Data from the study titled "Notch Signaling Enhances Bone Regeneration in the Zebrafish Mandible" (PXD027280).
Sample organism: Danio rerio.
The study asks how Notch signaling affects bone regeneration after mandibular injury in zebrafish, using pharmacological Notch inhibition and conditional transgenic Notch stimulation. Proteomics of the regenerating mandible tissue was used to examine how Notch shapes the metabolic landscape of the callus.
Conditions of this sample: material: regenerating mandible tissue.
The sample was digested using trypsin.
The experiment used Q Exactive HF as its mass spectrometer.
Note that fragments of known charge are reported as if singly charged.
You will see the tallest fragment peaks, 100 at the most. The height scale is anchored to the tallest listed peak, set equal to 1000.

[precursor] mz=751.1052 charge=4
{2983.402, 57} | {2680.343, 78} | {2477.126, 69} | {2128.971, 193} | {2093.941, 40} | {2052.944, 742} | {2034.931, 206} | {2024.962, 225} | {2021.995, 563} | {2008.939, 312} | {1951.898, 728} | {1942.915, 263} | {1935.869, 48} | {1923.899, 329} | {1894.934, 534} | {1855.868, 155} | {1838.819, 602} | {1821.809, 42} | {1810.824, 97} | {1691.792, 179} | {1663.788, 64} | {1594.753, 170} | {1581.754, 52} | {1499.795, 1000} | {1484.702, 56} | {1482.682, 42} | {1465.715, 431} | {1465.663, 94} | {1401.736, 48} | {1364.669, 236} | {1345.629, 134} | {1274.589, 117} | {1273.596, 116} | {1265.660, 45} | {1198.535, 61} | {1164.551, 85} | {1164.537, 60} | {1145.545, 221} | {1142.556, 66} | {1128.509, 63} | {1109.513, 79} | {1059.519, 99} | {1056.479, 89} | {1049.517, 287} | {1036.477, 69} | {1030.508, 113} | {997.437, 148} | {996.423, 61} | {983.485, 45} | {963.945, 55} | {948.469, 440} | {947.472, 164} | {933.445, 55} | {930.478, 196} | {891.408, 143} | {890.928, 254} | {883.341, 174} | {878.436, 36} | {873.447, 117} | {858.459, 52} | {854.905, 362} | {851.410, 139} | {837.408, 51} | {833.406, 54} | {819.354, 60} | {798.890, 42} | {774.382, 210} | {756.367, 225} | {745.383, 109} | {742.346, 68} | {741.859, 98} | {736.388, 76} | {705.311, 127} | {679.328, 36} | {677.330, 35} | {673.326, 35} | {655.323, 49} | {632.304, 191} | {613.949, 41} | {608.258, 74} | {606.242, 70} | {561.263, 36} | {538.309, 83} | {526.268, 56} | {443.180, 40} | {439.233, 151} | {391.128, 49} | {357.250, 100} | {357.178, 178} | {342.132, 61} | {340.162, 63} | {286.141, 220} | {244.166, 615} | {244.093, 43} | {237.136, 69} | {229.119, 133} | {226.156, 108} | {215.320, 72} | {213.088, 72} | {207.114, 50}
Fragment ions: 244.166 = y_2 | 1838.819 = y_16-NH3 | 1465.715 = y_13 | 854.905 = y_15²⁺ | 1049.517 = y_9 | 1942.915 = y_17 | 1364.669 = y_12 | 756.367 = b_7-H2O | 286.141 = internal VGE | 774.382 = b_7 | 930.478 = b_9 | 2128.971 = y_19 | 632.304 = y_11²⁺ | 1691.792 = y_15-NH3 | 1594.753 = y_14 | 1855.868 = y_16 | 439.233 = b_4 | 873.447 = b_8 | 1273.596 = y_23-NH3²⁺ | 226.156 = y_2-H2O | 1059.519 = b_10 | 1056.479 = y_19-NH3²⁺ | 1164.551 = y_10 | 1036.477 = y_18²⁺ | 340.162 = b_3 | 526.268 = b_5 | 655.323 = b_6-H2O | 1935.869 = b_18-NH3 | 673.326 = b_6
Putative peptide: TTHVSFTVGESFNETTVDGRPC[Carbamidomethyl]TSFPK - high
Modifications: carbamidomethylation on C22
Precursor error: -0.2 ppm
Matched intensity: 36%
Bonds covered: 17 of 26
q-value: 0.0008
Source protein: Crabp2b protein (crabp2b, A4VCG2)
Location: 69-95
Taxon: Danio rerio
Observed mass: 3000.392 Da